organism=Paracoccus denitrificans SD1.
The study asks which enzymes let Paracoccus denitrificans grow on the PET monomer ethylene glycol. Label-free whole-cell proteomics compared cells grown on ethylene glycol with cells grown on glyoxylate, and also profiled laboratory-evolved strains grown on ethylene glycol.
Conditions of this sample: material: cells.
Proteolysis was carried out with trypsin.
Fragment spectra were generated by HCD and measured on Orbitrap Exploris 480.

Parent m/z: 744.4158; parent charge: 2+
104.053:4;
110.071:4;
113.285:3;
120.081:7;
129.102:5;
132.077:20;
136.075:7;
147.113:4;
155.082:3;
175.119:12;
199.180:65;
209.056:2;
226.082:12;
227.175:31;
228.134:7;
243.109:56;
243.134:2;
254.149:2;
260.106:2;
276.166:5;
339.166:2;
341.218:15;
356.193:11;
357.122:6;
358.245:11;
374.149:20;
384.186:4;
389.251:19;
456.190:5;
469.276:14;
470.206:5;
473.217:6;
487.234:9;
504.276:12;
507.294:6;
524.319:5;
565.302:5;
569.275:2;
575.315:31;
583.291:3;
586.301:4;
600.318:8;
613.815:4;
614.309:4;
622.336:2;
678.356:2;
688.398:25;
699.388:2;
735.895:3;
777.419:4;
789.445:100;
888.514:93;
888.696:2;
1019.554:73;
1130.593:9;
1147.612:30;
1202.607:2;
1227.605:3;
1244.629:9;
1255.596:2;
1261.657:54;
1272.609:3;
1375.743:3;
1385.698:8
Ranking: {"IINQMVTLADLTR": "99%"}
Modifications: none
Mass error: -0.5 ppm
Explained intensity: 83%
Protein: Cobaltochelatase subunit CobS (Pden_2189, A1B437)
Location: 240-252
Precursor neutral mass: 1486.817 Da
Interpreted peaks: y7 789.445, y8 888.514, y9 1019.554, a2 199.180, int(NQ) 243.109, y11 1261.657, b2 227.175, y5 575.315, y10 1147.612, y6 688.398, int(NQM) 374.149, y3 389.251, b3 341.218, b4 469.276, y1 175.119, y4 504.276, int(INQ) 356.193, int(INQM) 487.234, y10-17 1130.593, y11-17 1244.629, b5 600.318, int(IN) 228.134, int(NQMV) 473.217, y10-18(2+) 565.302, y2 276.166, immonium M 104.053, prec-17(2+) 735.895, b5-17 583.291, b6 699.388, int(QM) 260.106